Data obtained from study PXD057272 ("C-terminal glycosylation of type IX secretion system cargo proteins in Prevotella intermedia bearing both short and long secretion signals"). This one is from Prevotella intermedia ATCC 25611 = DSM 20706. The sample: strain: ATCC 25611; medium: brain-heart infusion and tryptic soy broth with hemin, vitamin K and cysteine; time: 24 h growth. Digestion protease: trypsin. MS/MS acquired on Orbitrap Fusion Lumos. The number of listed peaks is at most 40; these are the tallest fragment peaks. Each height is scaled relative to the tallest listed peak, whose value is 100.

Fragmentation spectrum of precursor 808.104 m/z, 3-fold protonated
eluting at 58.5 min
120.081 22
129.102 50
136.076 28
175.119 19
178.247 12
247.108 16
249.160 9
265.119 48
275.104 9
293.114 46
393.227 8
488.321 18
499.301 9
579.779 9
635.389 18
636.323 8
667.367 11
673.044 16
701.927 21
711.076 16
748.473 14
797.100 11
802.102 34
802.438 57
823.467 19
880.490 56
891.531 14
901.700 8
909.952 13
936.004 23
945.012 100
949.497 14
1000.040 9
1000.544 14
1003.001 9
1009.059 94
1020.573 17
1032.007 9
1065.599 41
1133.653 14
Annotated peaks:
y1 175.119
y4 488.321
y5 635.389
y6 748.473
y7 891.531
y8 1020.573
y9 1133.653
y11²⁺ 701.927
y13²⁺ 823.467
y14²⁺ 880.490
y15²⁺ 945.012
y16²⁺ 1009.059
y16³⁺ 673.044
y17²⁺ 1065.599
b2 293.114
y15-H2O²⁺ 936.004
y16-NH3²⁺ 1000.544
b2-H2O 275.104
b9-H2O²⁺ 579.779
b10-H2O²⁺ 636.323
b16-NH3²⁺ 1003.001
a2 265.119
precursor-H2O³⁺ 802.102
F immonium 120.081
Y immonium 136.076
precursor-H2O³⁺ iso1 802.438
Best match: EYIKENQDRILEE[+14.0157]LFSLIR (fairly high, 90%)
Modified residues: methylation on E13 | Formula: C109H176N28O34 | Theoretical neutral mass: 2421.2904 Da | Bonds covered: 13 of 18 | Neutral mass: 2421.290 Da | Residues whose order the peaks leave open: E1-Y2, Q7-D8, R9-I10, S16-I18